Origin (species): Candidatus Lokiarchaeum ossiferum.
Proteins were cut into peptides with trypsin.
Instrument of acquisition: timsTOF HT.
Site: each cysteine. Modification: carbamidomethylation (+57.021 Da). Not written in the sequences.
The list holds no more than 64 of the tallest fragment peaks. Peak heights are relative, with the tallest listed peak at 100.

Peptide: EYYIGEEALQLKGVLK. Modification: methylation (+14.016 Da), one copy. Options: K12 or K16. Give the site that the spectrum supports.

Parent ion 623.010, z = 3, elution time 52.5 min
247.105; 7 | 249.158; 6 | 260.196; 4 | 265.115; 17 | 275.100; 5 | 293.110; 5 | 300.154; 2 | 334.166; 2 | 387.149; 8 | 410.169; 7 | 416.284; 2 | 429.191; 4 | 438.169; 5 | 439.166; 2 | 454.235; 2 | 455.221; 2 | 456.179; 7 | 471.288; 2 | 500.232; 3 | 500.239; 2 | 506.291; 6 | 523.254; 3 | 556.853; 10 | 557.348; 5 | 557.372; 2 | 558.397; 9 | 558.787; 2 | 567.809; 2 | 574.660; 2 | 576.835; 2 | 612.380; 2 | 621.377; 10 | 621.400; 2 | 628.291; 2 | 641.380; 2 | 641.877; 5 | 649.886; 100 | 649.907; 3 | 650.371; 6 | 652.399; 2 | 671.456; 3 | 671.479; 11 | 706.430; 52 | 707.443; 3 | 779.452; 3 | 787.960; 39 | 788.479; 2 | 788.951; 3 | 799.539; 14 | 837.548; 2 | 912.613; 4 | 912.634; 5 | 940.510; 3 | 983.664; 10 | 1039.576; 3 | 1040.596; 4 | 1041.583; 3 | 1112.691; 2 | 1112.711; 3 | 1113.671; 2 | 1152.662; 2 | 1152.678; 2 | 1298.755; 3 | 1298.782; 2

Position of the modification: K12. Written out: EYYIGEEALQLK[Methyl]GVLK. The fragment evidence, y2 at 260.196 and y4 at 416.284, agrees with K12 but not with K16.

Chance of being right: 0.90
Ions assigned:
260.196 y2
416.284 y4
558.397 y5
671.479 y6
799.539 y7
912.634 y8
983.664 y9
1112.711 y10
556.853 y10^2
621.377 y11^2
1298.755 y12
649.886 y12^2
706.430 y13^2
471.288 y13^3
787.960 y14^2
293.110 b2
456.179 b3
612.380 y11-H2O^2
641.380 y12-NH3^2
779.452 y14-NH3^2
275.100 b2-H2O
438.169 b3-H2O
265.115 a2
300.154 internal IGE
387.149 internal GEEA